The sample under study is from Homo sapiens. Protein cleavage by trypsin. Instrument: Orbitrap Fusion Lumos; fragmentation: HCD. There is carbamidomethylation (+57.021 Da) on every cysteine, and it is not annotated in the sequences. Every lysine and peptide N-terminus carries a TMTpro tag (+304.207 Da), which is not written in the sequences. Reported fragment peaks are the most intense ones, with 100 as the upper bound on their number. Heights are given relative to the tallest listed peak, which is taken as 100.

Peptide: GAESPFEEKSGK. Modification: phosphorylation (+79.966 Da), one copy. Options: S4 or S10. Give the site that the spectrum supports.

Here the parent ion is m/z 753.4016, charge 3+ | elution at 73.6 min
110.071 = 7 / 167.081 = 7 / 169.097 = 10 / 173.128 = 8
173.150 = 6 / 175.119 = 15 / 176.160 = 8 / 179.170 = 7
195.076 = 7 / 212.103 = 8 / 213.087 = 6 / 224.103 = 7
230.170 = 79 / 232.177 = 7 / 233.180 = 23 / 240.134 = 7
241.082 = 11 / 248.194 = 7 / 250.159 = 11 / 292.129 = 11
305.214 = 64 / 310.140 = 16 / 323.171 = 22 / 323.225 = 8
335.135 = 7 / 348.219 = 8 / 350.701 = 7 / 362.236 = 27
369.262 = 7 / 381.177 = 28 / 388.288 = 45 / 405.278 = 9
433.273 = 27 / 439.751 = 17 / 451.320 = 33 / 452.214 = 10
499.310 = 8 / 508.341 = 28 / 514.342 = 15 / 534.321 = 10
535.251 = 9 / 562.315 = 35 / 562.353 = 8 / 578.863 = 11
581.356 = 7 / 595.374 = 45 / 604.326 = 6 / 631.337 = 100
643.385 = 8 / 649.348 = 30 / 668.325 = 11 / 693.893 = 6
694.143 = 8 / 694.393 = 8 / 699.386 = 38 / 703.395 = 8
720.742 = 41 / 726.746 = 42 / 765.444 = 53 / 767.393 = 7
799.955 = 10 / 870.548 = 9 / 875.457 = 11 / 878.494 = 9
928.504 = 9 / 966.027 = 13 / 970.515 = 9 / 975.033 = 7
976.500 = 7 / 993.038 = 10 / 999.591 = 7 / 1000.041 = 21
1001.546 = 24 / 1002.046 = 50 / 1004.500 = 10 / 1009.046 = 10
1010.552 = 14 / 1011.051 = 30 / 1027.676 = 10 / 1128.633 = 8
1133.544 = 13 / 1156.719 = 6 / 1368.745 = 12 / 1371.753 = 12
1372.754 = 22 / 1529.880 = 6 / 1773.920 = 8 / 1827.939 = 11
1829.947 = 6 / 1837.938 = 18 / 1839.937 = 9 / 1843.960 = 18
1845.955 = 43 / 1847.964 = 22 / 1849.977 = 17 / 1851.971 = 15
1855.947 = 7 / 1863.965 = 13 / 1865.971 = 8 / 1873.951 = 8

The answer is S4, corresponding to GAES(+79.97)PFEEKSGK. A modification at S4 accounts for y(4)^2+ at 514.342, y(3) at 595.374 and y(8)^2+ at 765.444, whereas one at S10 does not.

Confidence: 0.99
Peak identities: b(4)-98 631.337; intact tag 305.214; y(8)^2+ 765.444; y(3) 595.374; parent-98^3+ 720.742; b(3) 562.315; y(1) 451.320; y(2) 508.341; b(1) 362.236; b(2) 433.273; y(4)^2+ 514.342; b(8)-98 1133.544; y(5)^2+ 578.863; b(6)-98 875.457; y(9)-98^2+ 799.955; y(4) 1027.676; b(7)-98 1004.500; a(3) 534.321; a(2) 405.278; y(6)^2+ 643.385; y(5) 1156.719; y(8) 1529.880